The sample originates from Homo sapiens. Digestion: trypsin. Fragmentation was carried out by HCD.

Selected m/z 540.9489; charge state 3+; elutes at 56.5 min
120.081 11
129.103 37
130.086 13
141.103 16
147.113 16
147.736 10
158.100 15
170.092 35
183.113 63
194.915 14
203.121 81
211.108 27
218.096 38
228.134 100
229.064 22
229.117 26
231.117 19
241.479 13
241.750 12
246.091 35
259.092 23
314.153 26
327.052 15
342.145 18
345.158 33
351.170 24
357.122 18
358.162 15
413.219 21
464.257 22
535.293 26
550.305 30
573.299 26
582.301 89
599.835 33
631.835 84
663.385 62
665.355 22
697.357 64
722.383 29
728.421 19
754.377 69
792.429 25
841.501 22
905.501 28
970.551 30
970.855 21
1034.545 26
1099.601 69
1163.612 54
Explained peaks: y1 (147.113); y3 (351.170); y4 (464.257); y5 (535.293); y6 (663.385); y7 (792.429); y8 (905.501); y9 (1034.545); y10 (1163.612); y10++ (582.301); y11++ (631.835); y12++ (697.357); y13++ (754.377); b2 (228.134); y1-H2O (129.103); y1-NH3 (130.086); y9-CH4SO (970.551); y10-CH4SO (1099.601); y10-CH4SO++ (550.305); y10-H2O++ (573.299); y11-CH4SO++ (599.835); y12-CH4SO++ (665.355); y13-CH4SO++ (722.383); b2-NH3 (211.108); b3-NH3 (342.145); int MV-CO (203.121); int NM-CO (218.096); int VE (229.117); int MV (231.117); int NM (246.091); int EE (259.092); int NMV (345.158); int VEE (358.162)
Proposed peptides: {"INMVEELEKALGM[+15.9949]K": "99%"}
Chemical formula: C69H121N17O23S2; Theoretical neutral mass: 1619.8263 Da; Share of listed intensity explained: 79%; Protein: Lysine--tRNA ligase (KARS1, Q15046); Residues: 394-407; Species: Homo sapiens; Precursor neutral mass: 1619.825 Da